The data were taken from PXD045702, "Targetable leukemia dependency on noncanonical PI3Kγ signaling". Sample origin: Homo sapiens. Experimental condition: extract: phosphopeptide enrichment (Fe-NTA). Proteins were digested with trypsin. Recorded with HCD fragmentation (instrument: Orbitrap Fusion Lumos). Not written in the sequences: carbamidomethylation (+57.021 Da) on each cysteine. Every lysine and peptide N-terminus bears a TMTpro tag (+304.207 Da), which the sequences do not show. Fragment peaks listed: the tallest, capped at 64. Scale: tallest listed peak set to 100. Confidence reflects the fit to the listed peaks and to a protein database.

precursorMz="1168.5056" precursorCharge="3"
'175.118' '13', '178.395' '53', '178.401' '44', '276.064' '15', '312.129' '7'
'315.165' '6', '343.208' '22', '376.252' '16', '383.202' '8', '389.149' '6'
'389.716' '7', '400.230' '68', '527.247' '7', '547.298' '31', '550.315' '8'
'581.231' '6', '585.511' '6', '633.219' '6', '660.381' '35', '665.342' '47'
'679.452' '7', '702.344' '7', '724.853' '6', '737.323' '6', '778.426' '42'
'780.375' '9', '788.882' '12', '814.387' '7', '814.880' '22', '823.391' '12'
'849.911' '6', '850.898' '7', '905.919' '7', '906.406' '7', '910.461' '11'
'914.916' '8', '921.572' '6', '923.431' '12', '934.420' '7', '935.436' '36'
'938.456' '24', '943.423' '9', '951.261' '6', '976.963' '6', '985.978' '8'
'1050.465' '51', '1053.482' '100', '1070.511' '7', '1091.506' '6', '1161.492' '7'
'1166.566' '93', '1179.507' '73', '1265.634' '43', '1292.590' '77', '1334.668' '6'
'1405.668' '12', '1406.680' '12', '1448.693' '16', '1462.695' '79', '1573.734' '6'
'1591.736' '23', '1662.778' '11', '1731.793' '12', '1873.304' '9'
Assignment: ASSDLCDLVS[Phospho]NQS[Phospho]AEGLLEDCDLFGPAR - 0.99
Mods: phosphorylation on S10 and phosphorylation on S13
Calculated monoisotopic mass: 3502.4995 Da
Share of listed intensity explained: 74%
Backbone bonds with an ion: 21 of 27
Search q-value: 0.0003
Protein's organism: Homo sapiens
Ions assigned: 175.118 y1 | 276.064 int CD | 343.208 y3 | 376.252 b1 | 383.202 y4-NH3 | 389.149 int DLC | 400.230 y4 | 547.298 y5 | 550.315 b3 | 660.381 y6 | 665.342 b4 | 778.426 b5 | 910.461 a6 | 935.436 y8 | 938.456 b6 | 1050.465 y9 | 1053.482 b7 | 1161.492 y10-H2O | 1166.566 b8 | 1179.507 y10 | 1265.634 b9 | 1292.590 y11 | 1405.668 y12 | 1406.680 y12 13C | 1448.693 b11-H3PO4 | 1462.695 y13 | 1573.734 y14-H2O | 1591.736 y14 | 1662.778 y15 | 1731.793 y16-H3PO4